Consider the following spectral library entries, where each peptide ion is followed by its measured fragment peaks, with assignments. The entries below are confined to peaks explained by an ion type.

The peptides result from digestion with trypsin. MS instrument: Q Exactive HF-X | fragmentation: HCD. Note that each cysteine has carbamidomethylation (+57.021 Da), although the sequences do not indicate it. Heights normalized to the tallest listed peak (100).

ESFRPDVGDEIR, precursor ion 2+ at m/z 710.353
[1132.505 55] (b10)
[1003.461 47] (b9)
[900.456 44] (y8)
[732.340 53] (b6)
[688.371 66] (y6)
[645.835 33] (y11 2+)
[520.259 26] (b4)
[417.252 48] (y3)
[288.207 100] (y2)
[175.121 40] (y1)
[120.083 32] (F immonium)
Probability correct: 90%